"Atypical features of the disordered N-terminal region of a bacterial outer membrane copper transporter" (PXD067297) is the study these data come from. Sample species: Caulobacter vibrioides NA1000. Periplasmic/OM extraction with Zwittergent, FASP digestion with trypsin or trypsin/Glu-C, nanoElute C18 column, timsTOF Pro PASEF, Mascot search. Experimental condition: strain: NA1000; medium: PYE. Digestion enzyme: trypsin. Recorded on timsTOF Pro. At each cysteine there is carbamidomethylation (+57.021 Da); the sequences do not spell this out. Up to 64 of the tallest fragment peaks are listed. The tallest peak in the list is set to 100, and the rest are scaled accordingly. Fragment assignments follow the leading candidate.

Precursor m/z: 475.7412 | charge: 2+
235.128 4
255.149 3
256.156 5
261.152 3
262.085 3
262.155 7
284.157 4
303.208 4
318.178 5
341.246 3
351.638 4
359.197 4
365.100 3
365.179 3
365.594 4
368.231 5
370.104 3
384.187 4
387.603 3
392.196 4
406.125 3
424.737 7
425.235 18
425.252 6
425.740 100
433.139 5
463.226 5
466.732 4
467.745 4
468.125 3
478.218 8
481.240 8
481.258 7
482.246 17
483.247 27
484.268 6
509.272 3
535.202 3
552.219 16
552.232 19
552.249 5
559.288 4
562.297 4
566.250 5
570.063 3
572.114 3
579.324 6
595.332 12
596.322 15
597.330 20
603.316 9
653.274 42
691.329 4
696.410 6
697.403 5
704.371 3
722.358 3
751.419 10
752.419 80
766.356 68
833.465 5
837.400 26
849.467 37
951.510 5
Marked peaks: 261.152 (y2 +NK); 392.196 (y3 +M); 552.232 (y4 +C); 653.274 (y5 +T); 766.356 (y6 +L); 837.400 (y7 +A); 559.288 (b5); 535.202 (y4-NH3); 466.732 (parent-H2O 2+)
Putative peptide: LALTCMNK - 99%
Modifications: only the fixed ones
Theoretical neutral mass: 949.4725 Da
Precursor error: -4.9 ppm
Bonds covered: 6 of 7
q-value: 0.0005
Source protein: GT1-family glycosyltransferase (CCNA_00469, A0A0H3C3T2)
Species: Caulobacter vibrioides
Peptide ends: one end was not made by the enzyme
Order not fixed by the main ion series: N7-K8